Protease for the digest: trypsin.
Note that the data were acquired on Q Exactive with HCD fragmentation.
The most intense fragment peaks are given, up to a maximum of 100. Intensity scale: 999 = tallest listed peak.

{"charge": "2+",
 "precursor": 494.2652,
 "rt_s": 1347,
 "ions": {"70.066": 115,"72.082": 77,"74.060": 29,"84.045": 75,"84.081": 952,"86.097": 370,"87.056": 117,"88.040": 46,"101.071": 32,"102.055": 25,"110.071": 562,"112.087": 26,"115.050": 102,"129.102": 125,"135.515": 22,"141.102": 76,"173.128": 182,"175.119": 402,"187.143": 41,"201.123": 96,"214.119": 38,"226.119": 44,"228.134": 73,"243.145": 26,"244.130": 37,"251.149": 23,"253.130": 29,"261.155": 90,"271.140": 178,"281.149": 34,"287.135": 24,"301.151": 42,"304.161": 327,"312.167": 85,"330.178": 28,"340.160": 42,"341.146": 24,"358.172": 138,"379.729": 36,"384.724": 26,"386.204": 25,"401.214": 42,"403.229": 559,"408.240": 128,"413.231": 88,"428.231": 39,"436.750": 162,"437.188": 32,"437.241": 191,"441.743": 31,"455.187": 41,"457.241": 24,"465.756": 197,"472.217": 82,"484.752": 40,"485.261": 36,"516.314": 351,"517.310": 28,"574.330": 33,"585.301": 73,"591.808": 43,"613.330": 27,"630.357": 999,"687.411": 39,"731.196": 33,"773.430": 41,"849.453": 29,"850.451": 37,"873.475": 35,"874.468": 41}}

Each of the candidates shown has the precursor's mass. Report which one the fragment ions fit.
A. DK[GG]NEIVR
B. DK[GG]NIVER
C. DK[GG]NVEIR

Final answer: B, DK[GG]NIVER. Ion types: b and y; matched: 6 for A, 9 for B and 6 for C.

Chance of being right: 99%
Interpreted peaks: 72.082 immonium V; 84.045 immonium E-H2O; 86.097 immonium L/I; 87.056 immonium N; 88.040 a1; 102.055 immonium E; 112.087 immonium R-NH3; 175.119 y1; 228.134 internal NI; 287.135 y2-NH3; 304.161 y2; 330.178 a2; 340.160 b2-H2O; 341.146 b2-NH3; 358.172 b2; 386.204 y3-NH3; 403.229 y3; 436.750 y6²⁺; 455.187 b3-NH3; 472.217 b3; 485.261 prec-H2O²⁺; 516.314 y4; 585.301 b4; 613.330 y5-NH3; 630.357 y5